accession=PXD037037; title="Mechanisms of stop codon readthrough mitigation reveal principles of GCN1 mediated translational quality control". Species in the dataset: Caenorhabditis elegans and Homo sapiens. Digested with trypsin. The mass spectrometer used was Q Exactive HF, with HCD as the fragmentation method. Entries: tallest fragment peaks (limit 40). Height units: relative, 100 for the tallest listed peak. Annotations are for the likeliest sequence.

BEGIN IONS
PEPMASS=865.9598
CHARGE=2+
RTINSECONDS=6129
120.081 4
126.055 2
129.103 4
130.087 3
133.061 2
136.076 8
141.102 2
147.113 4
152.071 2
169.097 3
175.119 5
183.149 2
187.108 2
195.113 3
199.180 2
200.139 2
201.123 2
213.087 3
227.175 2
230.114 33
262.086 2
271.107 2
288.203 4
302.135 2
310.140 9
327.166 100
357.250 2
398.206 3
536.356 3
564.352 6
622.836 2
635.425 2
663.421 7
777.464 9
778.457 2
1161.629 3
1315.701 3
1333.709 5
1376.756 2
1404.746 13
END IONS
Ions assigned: {"133.061": "y1 +N", "230.114": "y2 +P", "327.166": "y3 +P", "398.206": "y4 +A", "227.175": "b2 +IL", "564.352": "b5 +SLH", "663.421": "b6 +V", "777.464": "b7 +N", "1161.629": "b11", "1333.709": "b13 +TA", "1404.746": "b14 +A", "213.087": "y2-NH3", "310.140": "y3-NH3", "622.836": "b12-H2O^2+", "1315.701": "b13-H2O", "199.180": "a2", "536.356": "a5", "635.425": "a6", "1376.756": "a14", "141.102": "int(AP-CO)", "169.097": "int(AP)", "195.113": "int(PP)", "201.123": "int(LS)", "302.135": "int(ETA)"}
Putative IDs:
  ILSLHVNPTGETAAPPN (99%)
Calculated monoisotopic mass: 1729.8999 Da; Precursor error: +3.0 ppm; Backbone bonds with an ion: 9 of 16; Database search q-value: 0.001; From protein: Nematode cuticle collagen N-terminal domain-containing protein (col-184, Q19470); Residues: 60-76; Protein's organism: Caenorhabditis elegans; Observed mass: 1729.905 Da; Specificity: one end was not made by the enzyme; Order taken from the database: S3-H5, P8-E11, T12-A13